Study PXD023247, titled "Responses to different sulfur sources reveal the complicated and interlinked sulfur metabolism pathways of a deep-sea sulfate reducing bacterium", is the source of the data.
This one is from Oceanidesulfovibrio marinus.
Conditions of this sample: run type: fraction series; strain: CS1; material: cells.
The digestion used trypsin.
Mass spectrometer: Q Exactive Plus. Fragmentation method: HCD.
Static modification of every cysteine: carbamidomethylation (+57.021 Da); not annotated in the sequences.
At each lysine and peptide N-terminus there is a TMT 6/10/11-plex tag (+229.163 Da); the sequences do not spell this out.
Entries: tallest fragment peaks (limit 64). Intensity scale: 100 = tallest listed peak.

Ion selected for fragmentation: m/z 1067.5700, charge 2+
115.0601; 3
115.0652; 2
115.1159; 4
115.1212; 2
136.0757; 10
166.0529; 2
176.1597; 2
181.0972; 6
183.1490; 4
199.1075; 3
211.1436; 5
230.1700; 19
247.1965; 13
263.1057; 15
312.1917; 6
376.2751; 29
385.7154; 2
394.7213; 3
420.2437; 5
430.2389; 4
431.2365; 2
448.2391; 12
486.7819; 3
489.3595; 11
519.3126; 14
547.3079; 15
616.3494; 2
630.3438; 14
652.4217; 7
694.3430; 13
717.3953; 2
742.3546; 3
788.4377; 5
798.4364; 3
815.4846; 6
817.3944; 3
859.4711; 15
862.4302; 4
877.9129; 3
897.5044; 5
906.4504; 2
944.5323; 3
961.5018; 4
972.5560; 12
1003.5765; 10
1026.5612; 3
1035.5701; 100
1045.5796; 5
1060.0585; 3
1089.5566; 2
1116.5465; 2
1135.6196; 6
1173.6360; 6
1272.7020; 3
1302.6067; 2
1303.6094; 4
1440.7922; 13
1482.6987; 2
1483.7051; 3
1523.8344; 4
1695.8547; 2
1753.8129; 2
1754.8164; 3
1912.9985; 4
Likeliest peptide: W(+31.99)VM(+15.99)PAVQTEYYIK
Confidence: strong, 90%
Mods: dioxidation on W1 and oxidation on M3
Calculated mass: 2133.1222 Da
Share of listed intensity explained: 64%
Protein match: Putative sulfate exporter family transporter (DQK91_12760, A0A6P1ZIS2)
Position in protein: 252-264
Organism: Oceanidesulfovibrio marinus
Neutral mass: 2133.125 Da
Residues the ladder does not order: P4-A5
Matched peaks:
115.0601; 3 unknown
115.0652; 2 unknown
115.1159; 4 unknown
115.1212; 2 unknown
136.0757; 10 imm(Y)
166.0529; 2 unknown
176.1597; 2 unknown
181.0972; 6 unknown
183.1490; 4 unknown
199.1075; 3 unknown
211.1436; 5 unknown
230.1700; 19 whole tag
247.1965; 13 unknown
263.1057; 15 unknown
312.1917; 6 unknown
376.2751; 29 y1
385.7154; 2 unknown
394.7213; 3 unknown
420.2437; 5 a1
430.2389; 4 unknown
431.2365; 2 unknown
448.2391; 12 b1
486.7819; 3 unknown
489.3595; 11 y2
519.3126; 14 a2
547.3079; 15 b2
616.3494; 2 unknown
630.3438; 14 b3-CH4SO
652.4217; 7 y3
694.3430; 13 b3
717.3953; 2 unknown
742.3546; 3 unknown
788.4377; 5 unknown
798.4364; 3 b5-CH4SO
815.4846; 6 y4
817.3944; 3 unknown
859.4711; 15 unknown
862.4302; 4 b5
877.9129; 3 unknown
897.5044; 5 b6-CH4SO
906.4504; 2 unknown
944.5323; 3 y5
961.5018; 4 b6
972.5560; 12 unknown
1003.5765; 10 unknown
1026.5612; 3 unknown
1035.5701; 100 precursor-CH4SO^2
1045.5796; 5 y6
1060.0585; 3 unknown
1089.5566; 2 b7
1116.5465; 2 unknown
1135.6196; 6 unknown
1173.6360; 6 y7
1272.7020; 3 y8
1302.6067; 2 unknown
1303.6094; 4 unknown
1440.7922; 13 y10
1482.6987; 2 unknown
1483.7051; 3 unknown
1523.8344; 4 y11-CH4SO
1695.8547; 2 unknown
1753.8129; 2 unknown
1754.8164; 3 unknown
1912.9985; 4 unknown